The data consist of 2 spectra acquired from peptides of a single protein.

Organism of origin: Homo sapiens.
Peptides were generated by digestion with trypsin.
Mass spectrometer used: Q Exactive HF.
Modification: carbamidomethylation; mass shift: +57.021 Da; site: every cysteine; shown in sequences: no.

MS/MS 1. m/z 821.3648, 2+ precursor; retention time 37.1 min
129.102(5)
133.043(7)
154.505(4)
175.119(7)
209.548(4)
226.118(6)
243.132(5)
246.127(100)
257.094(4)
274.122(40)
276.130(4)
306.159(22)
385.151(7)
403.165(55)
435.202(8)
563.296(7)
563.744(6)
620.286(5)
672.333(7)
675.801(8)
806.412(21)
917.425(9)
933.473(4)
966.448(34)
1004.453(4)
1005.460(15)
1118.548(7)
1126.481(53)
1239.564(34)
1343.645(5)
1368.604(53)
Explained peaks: 133.043 a(1); 175.119 y(1); 243.132 int(IE); 246.127 a(2); 274.122 b(2); 306.159 y(2); 385.151 b(3)-H2O; 403.165 b(3); 435.202 y(3); 563.296 y(4); 563.744 y(9)²⁺; 620.286 y(10)²⁺; 675.801 y(11)-H2O²⁺; 806.412 y(7); 966.448 y(8); 1126.481 y(9); 1239.564 y(10); 1368.604 y(11)
Call: CIELCCGSVKEMR - 99%

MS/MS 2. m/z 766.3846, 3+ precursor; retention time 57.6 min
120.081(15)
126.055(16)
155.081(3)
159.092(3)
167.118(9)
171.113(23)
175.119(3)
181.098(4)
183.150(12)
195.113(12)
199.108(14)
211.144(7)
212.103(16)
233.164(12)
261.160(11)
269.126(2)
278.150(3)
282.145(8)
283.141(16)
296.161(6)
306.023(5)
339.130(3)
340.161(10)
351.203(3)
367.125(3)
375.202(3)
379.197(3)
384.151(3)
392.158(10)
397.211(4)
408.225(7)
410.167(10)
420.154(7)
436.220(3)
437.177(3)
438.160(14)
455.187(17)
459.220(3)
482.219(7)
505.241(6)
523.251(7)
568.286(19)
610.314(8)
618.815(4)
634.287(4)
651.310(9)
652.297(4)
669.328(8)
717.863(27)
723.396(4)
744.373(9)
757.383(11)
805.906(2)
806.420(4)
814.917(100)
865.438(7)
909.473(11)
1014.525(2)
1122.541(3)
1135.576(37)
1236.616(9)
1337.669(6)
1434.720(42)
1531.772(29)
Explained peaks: 120.081 imm(F); 155.081 int(GP); 159.092 imm(W); 167.118 int(PP-CO); 171.113 int(TP-CO); 175.119 y(1); 181.098 int(TP-H2O); 195.113 int(PP); 199.108 int(TP); 212.103 int(PN); 269.126 int(GPN); 278.150 int(TPP-H2O); 283.141 int(PNA); 296.161 int(TPP); 340.161 int(GPNA); 367.125 b(4)-NH3; 384.151 b(4); 397.211 int(PPTT); 437.177 b(5)-H2O; 438.160 b(5)-NH3; 455.187 b(5); 482.219 y(3); 568.286 y(8)²⁺; 610.314 y(4); 618.815 y(9)²⁺; 651.310 b(7)-H2O; 652.297 b(7)-NH3; 669.328 b(7); 717.863 y(11)²⁺; 723.396 y(5); 757.383 y(12)-H2O²⁺; 805.906 y(13)-H2O²⁺; 814.917 y(13)²⁺; 865.438 y(14)²⁺; 909.473 y(6); 1014.525 y(17)²⁺; 1135.576 y(8); 1236.616 y(9); 1337.669 y(10); 1434.720 y(11); 1531.772 y(12)
Call: DGPNALTPPPTTPEWIKFCR - 99%

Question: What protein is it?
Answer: Sodium/potassium-transporting ATPase subunit alpha-1 (ATP1A1, P05023).

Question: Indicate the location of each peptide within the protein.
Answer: DGPNALTPPPTTPEWIKFCR (75-94), CIELCCGSVKEMR (459-471).

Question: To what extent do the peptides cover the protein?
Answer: 33 of 1023 residues, which is 3%.